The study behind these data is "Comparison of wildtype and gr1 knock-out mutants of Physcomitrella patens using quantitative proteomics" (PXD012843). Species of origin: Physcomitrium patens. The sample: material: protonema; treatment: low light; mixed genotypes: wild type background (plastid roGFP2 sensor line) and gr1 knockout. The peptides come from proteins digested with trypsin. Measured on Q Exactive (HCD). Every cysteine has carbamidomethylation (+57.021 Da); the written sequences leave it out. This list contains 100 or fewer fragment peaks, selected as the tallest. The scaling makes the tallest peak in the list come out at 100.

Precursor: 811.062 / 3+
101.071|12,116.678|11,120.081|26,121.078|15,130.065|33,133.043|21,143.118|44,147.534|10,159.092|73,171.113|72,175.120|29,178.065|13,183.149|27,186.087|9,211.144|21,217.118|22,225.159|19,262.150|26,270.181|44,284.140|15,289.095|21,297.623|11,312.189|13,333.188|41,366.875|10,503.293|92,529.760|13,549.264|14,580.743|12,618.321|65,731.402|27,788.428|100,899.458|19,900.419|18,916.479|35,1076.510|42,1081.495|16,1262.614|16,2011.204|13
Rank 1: GLVPLTGSNNESWCQGLDGLASR [99%]
PTMs: only the fixed ones; Formula: C102H163N31O36S; Explained intensity: 77%; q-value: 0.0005; Neutral mass: 2430.164 Da; Order not shown by the fragments: G1-L2, P4-W13, G19-L20
Fragment matches: imm. Q = 101.07 | imm. C(cam) = 133.04 | a2 = 143.12 | imm. W = 159.09 | b2 = 171.11 | y1 = 175.12 | int PL-CO = 183.15 | int QG = 186.09 | int PL = 211.14 | y2 = 262.15 | b3 = 270.18 | int CQ = 289.10 | int PLT = 312.19 | y3 = 333.19 | y5 = 503.29 | y10-H2O++ = 529.76 | y6 = 618.32 | y7 = 731.40 | y8 = 788.43 | y9-NH3 = 899.46 | y9 = 916.48 | y10 = 1076.51 | y20++ = 1081.50